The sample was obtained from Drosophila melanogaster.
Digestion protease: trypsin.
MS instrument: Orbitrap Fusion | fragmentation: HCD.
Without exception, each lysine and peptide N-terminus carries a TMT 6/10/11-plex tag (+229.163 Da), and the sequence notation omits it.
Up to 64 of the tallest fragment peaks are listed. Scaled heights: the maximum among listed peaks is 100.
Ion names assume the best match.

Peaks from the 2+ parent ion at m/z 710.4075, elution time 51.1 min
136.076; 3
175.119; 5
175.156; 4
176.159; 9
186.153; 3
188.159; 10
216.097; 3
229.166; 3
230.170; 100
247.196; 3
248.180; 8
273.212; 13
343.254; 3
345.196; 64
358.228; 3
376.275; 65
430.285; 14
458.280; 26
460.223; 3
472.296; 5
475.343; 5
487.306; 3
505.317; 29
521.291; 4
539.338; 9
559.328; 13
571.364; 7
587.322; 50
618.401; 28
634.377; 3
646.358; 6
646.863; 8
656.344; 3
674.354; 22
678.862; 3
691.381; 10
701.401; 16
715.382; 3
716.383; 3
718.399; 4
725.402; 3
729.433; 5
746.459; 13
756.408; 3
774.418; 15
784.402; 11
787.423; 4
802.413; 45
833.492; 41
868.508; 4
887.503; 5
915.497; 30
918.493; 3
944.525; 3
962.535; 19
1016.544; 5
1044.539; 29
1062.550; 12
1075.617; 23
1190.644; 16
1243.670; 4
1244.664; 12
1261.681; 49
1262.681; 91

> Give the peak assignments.
intact tag 230.17, y1 376.28, b1 345.20, b3 587.32, b5 802.41, y5 833.49, b6 915.50, y2 505.32, b7 1044.54, y3 618.40, b2 458.28, y7 1075.62, b4 674.35, y6 962.54, parent-18^2+ 701.40, a5 774.42, a2 430.29, a3 559.33, y4 746.46, b5-18 784.40, a4 646.36, a7 1016.54, a6 887.50, y4-17 729.43, y6-18 944.53, b4-18 656.34, y2-18 487.31, internal SQ 216.10

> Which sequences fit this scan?
DLESQLEK
Reliability: 99%

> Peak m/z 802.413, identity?
m/z 802.413 is assigned as b5, that is, the first 5 residues (DLESQ), charge 1+.

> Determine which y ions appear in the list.
y1, y2, y3, y4, y5, y6 and y7.

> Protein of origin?
RE59279p (Dmel\CG3448, Q9VSZ2), residues 191 to 198.

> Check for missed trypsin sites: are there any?
No missed cleavages.